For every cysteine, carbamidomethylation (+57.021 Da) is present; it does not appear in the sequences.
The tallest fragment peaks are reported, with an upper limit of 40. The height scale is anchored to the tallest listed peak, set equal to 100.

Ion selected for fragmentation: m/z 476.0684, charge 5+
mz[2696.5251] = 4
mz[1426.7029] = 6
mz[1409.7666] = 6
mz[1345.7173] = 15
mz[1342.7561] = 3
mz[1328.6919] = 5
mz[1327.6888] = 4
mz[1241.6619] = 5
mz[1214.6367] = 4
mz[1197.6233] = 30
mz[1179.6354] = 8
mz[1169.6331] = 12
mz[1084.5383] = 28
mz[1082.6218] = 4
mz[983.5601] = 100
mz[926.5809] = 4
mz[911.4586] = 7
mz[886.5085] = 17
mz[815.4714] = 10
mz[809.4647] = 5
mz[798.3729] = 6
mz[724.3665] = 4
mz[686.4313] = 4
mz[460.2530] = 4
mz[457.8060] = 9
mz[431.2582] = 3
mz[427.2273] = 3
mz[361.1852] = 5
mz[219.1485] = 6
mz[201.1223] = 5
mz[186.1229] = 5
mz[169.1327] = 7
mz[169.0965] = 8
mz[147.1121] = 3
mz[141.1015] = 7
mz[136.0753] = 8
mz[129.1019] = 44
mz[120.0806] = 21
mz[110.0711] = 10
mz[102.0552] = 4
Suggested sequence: ASKPMKPAASDLPVPAEGVRNIK
How sure: fairly confident
Modified residues: none
Protein's organism: Mus musculus
Precursor neutral mass: 2375.306 Da
Residues whose order the peaks leave open: A1-D11, G18-I22
What each peak is:
102.0552  E immonium
129.1019  y1-H2O
141.1015  internal PA-CO
147.1121  y1
169.0965  internal PA
686.4313  y6
815.4714  y7
886.5085  y8
983.5601  y9
1082.6218  y10
1084.5383  b11
1169.6331  a12
1197.6233  b12

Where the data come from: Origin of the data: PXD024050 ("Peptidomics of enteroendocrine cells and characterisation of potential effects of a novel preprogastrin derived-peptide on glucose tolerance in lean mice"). Taxon: Mus musculus. Digestion protocol: none (no protease). The measurements were made on Q Exactive.